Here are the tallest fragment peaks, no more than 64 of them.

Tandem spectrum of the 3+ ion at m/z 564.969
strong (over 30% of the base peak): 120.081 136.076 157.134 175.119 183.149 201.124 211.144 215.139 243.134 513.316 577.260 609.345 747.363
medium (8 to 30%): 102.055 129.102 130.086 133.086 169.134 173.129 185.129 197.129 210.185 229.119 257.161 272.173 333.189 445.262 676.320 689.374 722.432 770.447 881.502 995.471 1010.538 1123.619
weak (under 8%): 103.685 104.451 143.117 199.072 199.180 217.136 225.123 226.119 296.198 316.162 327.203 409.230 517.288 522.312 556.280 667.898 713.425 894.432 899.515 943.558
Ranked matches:
1. ALFAPVVTFAVEDASR: confident
Chemical formula: C78H121N19O23 | Cleavages seen: 8 of 15 | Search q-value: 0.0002 | Source protein: DEAD-box RNA helicase Q domain-containing protein (Tb08.28F14.440, Q57W71) | Protein's organism: Trypanosoma brucei
Interpreted peaks: 102.055 = E immonium | 120.081 = F immonium | 157.134 = a2 | 175.119 = y1 | 185.129 = b2 | 296.198 = int PVV | 316.162 = y3-17 | 333.189 = y3 | 577.260 = y5 | 676.320 = y6 | 747.363 = y7 | 894.432 = y8 | 995.471 = y9

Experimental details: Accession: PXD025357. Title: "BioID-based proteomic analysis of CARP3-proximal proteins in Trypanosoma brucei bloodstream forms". Organism: Trypanosoma brucei. The sample: material: cells; time: bloodstream form. Peptides were generated by digestion with trypsin. Instrument = Q Exactive. Fragment peaks have been charge-reduced to 1+ wherever their charge could be determined.